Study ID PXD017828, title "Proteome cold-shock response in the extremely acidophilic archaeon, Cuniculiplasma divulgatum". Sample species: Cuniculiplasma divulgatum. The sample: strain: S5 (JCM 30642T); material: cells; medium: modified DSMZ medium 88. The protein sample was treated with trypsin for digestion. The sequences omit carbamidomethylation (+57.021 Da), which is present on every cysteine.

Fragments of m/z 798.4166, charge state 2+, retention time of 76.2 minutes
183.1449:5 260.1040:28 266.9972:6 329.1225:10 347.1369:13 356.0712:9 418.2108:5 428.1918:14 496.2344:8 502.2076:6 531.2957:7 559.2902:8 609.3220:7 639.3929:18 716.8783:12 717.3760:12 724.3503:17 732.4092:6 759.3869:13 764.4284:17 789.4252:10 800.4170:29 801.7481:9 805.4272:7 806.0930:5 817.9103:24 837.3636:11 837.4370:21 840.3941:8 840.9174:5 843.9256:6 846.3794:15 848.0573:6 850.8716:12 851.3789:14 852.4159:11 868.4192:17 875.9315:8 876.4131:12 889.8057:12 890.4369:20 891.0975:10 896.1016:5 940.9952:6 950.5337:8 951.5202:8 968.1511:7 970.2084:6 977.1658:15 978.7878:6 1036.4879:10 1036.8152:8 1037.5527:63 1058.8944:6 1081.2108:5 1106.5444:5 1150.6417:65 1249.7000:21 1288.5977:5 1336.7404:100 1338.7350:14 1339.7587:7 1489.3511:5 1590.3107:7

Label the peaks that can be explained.
b2 = 260.1040 | b3-H2O = 329.1225 | b3 = 347.1369 | b4-H2O = 428.1918 | y4 = 496.2344 | a5 = 531.2957 | b5 = 559.2902 | y5 = 609.3220 | y6 = 724.3503 | precursor-H2O^2+ = 789.4252 | y7 = 837.4370 | y8 = 950.5337 | y9 = 1037.5527 | y10 = 1150.6417 | y11 = 1249.7000 | y12 = 1336.7404

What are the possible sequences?
- MQSVLSLIDLDYAK 99%

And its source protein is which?
Aminopeptidase (CPM_0474, A0A1R4A5V8), residues 610 to 623 (other genes whose proteins hold it: 1).